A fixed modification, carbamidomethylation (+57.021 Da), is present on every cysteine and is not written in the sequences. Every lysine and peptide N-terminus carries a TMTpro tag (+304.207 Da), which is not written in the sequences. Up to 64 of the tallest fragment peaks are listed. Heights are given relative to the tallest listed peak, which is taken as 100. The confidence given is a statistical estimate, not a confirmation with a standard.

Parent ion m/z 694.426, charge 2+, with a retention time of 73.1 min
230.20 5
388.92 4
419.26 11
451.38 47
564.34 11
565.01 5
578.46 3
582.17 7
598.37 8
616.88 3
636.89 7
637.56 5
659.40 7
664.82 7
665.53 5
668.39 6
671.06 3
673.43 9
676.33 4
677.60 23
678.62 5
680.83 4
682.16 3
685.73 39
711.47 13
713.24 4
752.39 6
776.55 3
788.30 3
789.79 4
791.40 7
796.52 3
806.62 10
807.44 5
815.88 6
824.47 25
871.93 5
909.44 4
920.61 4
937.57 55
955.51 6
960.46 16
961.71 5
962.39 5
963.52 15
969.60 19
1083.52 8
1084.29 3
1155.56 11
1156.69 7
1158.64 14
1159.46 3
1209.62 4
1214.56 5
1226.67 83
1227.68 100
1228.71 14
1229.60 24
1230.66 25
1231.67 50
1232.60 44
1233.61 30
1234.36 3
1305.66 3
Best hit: YAGDIIK
Confidence in the match: weak
Precursor neutral mass: 1386.837 Da
What each peak is: y_1 (451.38); y_2 (564.34); b_3-H2O (578.46); y_3 (677.60); y_3 isotope (678.62); p-H2O 2+ (685.73); b_4 (711.47); a_5 (796.52); b_5-H2O (806.62); b_5-H2O isotope (807.44); b_5 (824.47); y_6 (920.61); b_6 (937.57)

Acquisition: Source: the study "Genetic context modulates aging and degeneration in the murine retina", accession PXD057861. Derived from Mus musculus. Sample conditions: material: retina; mixed conditions: nine mouse strains at 4, 12 and 18 months, both sexes, plus pooled carrier channel. Enzyme: trypsin. Instrument used: Orbitrap Eclipse. Fragmentation used: CID. Low-resolution MS/MS; allow 0.5 m/z on fragment masses.